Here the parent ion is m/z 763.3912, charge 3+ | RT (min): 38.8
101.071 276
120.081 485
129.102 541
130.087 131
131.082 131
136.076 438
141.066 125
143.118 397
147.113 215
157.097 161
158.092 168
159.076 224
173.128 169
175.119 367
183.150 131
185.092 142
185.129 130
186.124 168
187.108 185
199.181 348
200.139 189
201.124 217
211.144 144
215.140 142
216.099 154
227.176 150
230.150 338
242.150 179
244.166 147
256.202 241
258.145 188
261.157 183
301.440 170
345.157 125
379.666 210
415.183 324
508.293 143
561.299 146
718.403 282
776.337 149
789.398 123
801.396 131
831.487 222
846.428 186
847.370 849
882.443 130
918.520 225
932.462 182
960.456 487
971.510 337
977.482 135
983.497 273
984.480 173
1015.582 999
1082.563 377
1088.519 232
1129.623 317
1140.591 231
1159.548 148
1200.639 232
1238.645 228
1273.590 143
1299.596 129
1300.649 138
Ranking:
  C(+57.02)RD(+57.02)ISSALQANPSLTELSLR (tentative)
  (+57.02)-C(+57.02)RDISSALQANPSLTELSLR (speculative)
The peaks do not settle the modification site.
Measured neutral mass: 2287.152 Da
Assigned peaks, assuming the first:
ion	m/z
immonium Q	101.071
y1-NH3	158.092
y1	175.119
b5^2+	345.157
b6-H2O^2+	379.666
b7-H2O^2+	415.183
y9^2+	508.293
y6	718.403
b6	776.337
y7	831.487
b7	847.370
y8	918.520
a8	932.462
b8	960.456
y9	1015.582
b9	1088.519
y10	1129.623
b10	1159.548
y11	1200.639
b11	1273.590

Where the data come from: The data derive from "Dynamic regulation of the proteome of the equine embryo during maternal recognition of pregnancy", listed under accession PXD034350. Organism: Equus caballus. Conditions of this sample: material: embryo (conceptus). Digest: trypsin. Data were collected with HCD fragmentation on Q Exactive HF.